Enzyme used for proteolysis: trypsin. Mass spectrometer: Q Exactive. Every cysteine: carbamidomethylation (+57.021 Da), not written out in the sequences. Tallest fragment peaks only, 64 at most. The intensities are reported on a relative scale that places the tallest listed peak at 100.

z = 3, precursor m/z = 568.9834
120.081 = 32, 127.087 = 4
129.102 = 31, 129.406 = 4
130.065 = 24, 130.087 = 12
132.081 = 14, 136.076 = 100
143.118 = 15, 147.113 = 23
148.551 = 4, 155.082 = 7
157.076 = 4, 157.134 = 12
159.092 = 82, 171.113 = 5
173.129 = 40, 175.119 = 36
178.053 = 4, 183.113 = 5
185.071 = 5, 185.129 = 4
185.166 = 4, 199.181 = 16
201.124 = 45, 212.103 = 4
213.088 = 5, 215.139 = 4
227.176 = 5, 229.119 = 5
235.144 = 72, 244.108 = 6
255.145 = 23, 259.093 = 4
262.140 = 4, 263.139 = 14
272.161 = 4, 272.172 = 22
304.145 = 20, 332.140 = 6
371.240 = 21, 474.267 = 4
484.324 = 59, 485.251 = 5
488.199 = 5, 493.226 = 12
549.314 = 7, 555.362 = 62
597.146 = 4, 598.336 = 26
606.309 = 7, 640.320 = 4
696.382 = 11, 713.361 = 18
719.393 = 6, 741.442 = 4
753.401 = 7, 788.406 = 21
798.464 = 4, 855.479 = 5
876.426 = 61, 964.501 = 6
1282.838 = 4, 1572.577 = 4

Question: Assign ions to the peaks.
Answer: y1+ 175.119; y2+ 272.172; y3+ 371.240; y4+ 484.324; y5+ 555.362; y6+ 741.442; y7+ 798.464; y8+ 855.479; b2+ 227.176; b5+ 549.314; b6+ 696.382; b7+ 753.401; b10+ 964.501; y2-NH3+ 255.145; a2+ 199.181; int GPG 212.103; imm. F 120.081; imm. W 159.092

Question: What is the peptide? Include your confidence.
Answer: ILNHAFGPGGWALVPR [0.99]

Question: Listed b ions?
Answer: b2, b5, b6, b7 and b10.

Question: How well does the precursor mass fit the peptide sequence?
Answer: Using the theoretical m/z of 568.9826, one obtains an error of +1.4 ppm.

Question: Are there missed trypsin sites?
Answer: No missed sites.